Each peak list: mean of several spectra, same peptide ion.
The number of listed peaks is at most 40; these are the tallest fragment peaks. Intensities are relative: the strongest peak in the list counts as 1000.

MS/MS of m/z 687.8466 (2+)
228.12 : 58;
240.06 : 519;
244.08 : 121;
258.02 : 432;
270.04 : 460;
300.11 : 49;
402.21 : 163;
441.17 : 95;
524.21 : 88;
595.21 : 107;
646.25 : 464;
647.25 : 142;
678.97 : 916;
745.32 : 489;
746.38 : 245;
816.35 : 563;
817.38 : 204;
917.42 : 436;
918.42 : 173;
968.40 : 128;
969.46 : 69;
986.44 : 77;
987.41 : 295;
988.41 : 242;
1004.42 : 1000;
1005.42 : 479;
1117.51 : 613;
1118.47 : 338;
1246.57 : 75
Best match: QEISTAVDELNR (high, 99%)
Theoretical neutral mass: 1373.6787 Da
Backbone bonds with an ion: 8 of 11
Residues the ladder does not order: D8-E9, L10-R12
Explained peaks:
m/z 402.21: y3
m/z 646.25: y5
m/z 745.32: y6
m/z 816.35: y7
m/z 917.42: y8
m/z 1004.42: y9
m/z 1117.51: y10
m/z 1246.57: y11
m/z 258.02: b2
m/z 986.44: y9-H2O
m/z 987.41: y9-NH3
m/z 240.06: b2-H2O
m/z 441.17: b4-NH3
m/z 678.97: p-H2O++
m/z 647.25: y5 isotope
m/z 746.38: y6 isotope
m/z 817.38: y7 isotope
m/z 918.42: y8 isotope
m/z 1005.42: y9 isotope
m/z 1118.47: y10 isotope

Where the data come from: The sample under study is from Zea mays. The fragmentation method was HCD. Fragment m/z values are accurate only to about 0.5.